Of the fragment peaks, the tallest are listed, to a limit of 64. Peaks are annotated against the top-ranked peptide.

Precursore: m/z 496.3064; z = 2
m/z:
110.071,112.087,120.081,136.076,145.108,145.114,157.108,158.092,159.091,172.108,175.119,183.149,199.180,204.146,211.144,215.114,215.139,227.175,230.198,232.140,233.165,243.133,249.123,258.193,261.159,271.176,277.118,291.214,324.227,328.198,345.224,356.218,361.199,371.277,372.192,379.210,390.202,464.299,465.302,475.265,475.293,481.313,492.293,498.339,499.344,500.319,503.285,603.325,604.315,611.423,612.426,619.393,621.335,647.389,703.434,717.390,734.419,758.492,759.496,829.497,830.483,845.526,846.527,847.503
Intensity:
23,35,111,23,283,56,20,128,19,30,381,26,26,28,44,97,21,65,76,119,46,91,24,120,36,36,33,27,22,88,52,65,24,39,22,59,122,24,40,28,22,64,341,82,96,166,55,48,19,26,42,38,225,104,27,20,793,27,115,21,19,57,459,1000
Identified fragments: 175.119 (y1), 232.140 (y2), 345.224 (y3), 492.293 (y4), 621.335 (y5), 734.419 (y6), 258.193 (b1), 371.277 (b2), 500.319 (b3), 647.389 (b4), 157.108 (y1-H2O), 158.092 (y1-NH3), 215.114 (y2-NH3), 328.198 (y3-NH3), 475.265 (y4-NH3), 603.325 (y5-H2O), 717.390 (y6-NH3), 230.198 (a1), 619.393 (a4), 215.139 (internal-LE-CO), 233.165 (internal-FL-CO), 243.133 (internal-LE), 249.123 (internal-EF-CO), 261.159 (internal-FL), 277.118 (internal-EF), 372.192 (internal-LEF-H2O), 390.202 (internal-LEF), 503.285 (internal-LEFL), 112.087 (immonium R-NH3), 120.081 (immonium F), 145.108 (whole tag)
Best match: [+144.1021]-ILEFLGR [0.70]; [+144.1021]-LLEFIGR [0.25]
Observed mass: 990.598 Da

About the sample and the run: Sample from Mus musculus. Conditions of this sample: material: sperm; itraq mix: Cmtm4 knockout and wild type. For digestion, trypsin was used. Instrument used: Q Exactive.